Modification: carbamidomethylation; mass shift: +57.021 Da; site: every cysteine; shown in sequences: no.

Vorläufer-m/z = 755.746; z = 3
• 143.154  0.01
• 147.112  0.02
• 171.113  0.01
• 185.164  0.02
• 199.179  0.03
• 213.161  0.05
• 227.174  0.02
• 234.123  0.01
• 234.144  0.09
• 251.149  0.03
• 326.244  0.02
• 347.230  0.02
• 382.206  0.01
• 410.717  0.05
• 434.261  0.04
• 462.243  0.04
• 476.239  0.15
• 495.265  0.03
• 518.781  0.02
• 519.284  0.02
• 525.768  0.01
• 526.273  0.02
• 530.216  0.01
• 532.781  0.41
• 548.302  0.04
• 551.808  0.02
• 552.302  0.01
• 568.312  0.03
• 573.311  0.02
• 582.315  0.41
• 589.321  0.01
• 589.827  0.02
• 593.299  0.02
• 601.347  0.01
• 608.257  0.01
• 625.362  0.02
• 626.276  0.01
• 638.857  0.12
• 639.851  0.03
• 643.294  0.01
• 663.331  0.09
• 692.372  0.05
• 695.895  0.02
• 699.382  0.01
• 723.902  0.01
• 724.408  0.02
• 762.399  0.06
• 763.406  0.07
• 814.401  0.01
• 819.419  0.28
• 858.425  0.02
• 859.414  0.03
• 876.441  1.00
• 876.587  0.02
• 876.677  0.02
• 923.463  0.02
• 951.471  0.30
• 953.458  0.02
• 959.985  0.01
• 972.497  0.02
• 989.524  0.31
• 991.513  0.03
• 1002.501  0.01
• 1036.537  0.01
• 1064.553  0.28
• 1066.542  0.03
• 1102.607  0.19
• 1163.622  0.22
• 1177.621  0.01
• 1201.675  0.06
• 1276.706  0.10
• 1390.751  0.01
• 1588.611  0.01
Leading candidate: LHVDGAVAGMLVLLGGVDNSISK
Estimated confidence: 99%
Other possibilities: none
Modified residues: none
Share of listed intensity explained: 89%
From protein: Pre-mRNA-splicing factor cwf10 (cwf10, O94316)
Protein's organism: Schizosaccharomyces pombe
Measured neutral mass: 2264.216 Da
Fragment ions:
y(1) 147.11
int(AV) 171.11
int(LV-CO) 185.16
int(LL-CO) 199.18
int(LV) 213.16
int(LL) 227.17
y(2) 234.14
b(2) 251.15
int(LVL) 326.24
y(3) 347.23
b(8) 2+ 382.21
b(9) 2+ 410.72
y(4) 434.26
b(10) 2+ 476.24
y(10) 2+ 495.27
b(11) 2+ 532.78
y(5) 548.30
y(11) 2+ 551.81
b(12)-H2O 2+ 573.31
b(12) 2+ 582.32
b(6) 593.30
y(12) 2+ 601.35
b(13) 2+ 638.86
y(6) 663.33
b(7) 692.37
b(15) 2+ 723.90
b(15) 2+ isotope 724.41
y(7) 762.40
b(8) 763.41
y(8) 819.42
y(9)-H2O 858.43
y(9)-NH3 859.41
y(9) 876.44
b(10) 951.47
y(10)-NH3 972.50
y(10) 989.52
b(11) 1064.55
y(11) 1102.61
b(12) 1163.62
y(12) 1201.68
b(13) 1276.71

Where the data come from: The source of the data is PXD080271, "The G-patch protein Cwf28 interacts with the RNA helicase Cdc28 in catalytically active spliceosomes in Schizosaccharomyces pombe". The specimen is from Schizosaccharomyces pombe. Conditions of this sample: strain: h- cwf28-TAP::KanMX4; genotype: Cwf28 C-terminally TAP-tagged; material: tandem affinity purification eluate from cells; treatment: bait: Cwf28-TAP; medium: YE + 5S, 32 °C; extract: tandem affinity purification, tryptic digest. Protease: trypsin. Spectra were acquired by HCD fragmentation; the instrument was LTQ Orbitrap Elite.